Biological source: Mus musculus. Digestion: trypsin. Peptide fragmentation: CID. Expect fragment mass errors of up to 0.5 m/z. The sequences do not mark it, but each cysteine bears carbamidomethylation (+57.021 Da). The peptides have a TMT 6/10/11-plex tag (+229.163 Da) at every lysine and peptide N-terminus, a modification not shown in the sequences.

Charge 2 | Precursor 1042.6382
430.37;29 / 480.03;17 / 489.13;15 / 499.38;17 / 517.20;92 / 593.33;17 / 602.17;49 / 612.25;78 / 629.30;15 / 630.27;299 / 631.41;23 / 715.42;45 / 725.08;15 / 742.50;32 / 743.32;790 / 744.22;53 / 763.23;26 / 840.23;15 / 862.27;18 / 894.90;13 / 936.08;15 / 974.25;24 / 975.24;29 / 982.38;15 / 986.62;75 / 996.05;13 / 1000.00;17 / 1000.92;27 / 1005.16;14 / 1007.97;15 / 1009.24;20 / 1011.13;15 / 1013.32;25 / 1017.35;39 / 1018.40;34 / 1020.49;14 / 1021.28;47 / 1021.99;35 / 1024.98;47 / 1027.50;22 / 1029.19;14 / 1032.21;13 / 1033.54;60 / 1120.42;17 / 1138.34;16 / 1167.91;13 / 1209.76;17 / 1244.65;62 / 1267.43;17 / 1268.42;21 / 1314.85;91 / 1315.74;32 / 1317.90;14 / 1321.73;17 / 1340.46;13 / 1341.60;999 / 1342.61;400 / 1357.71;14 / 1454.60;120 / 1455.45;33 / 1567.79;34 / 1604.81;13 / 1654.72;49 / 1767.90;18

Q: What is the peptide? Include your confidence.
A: SLSLLPPTALVGLITFGR, 99%

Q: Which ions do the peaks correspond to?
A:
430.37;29 unknown / 480.03;17 unknown / 489.13;15 unknown / 499.38;17 unknown / 517.20;92 b3+ / 593.33;17 unknown / 602.17;49 a4+ / 612.25;78 b4-H2O+ / 629.30;15 unknown / 630.27;299 b4+ / 631.41;23 b4+ 13C / 715.42;45 a5+ / 725.08;15 unknown / 742.50;32 unknown / 743.32;790 b5+ / 744.22;53 b5+ 13C / 763.23;26 y7+ / 840.23;15 unknown / 862.27;18 unknown / 894.90;13 unknown / 936.08;15 unknown / 974.25;24 unknown / 975.24;29 unknown / 982.38;15 unknown / 986.62;75 unknown / 996.05;13 unknown / 1000.00;17 unknown / 1000.92;27 unknown / 1005.16;14 unknown / 1007.97;15 unknown / 1009.24;20 unknown / 1011.13;15 unknown / 1013.32;25 unknown / 1017.35;39 unknown / 1018.40;34 unknown / 1020.49;14 unknown / 1021.28;47 unknown / 1021.99;35 unknown / 1024.98;47 unknown / 1027.50;22 unknown / 1029.19;14 unknown / 1032.21;13 unknown / 1033.54;60 precursor-H2O++ / 1120.42;17 unknown / 1138.34;16 unknown / 1167.91;13 unknown / 1209.76;17 unknown / 1244.65;62 y12+ / 1267.43;17 unknown / 1268.42;21 unknown / 1314.85;91 unknown / 1315.74;32 unknown / 1317.90;14 unknown / 1321.73;17 unknown / 1340.46;13 unknown / 1341.60;999 y13+ / 1342.61;400 y13+ 13C / 1357.71;14 unknown / 1454.60;120 y14+ / 1455.45;33 y14+ 13C / 1567.79;34 y15+ / 1604.81;13 unknown / 1654.72;49 y16+ / 1767.90;18 unknown

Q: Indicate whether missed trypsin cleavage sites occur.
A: It has none.

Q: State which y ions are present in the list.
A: y7, y12, y13, y14, y15 and y16.

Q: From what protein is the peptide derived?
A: Protein transport protein Sec23A (Sec23a, Q01405), residues 154 to 171.

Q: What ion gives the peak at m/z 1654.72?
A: Ion: y16+. m/z: 1654.72. Corresponds to the last 16 residues (SLLPPTALVGLITFGR), charge 1+.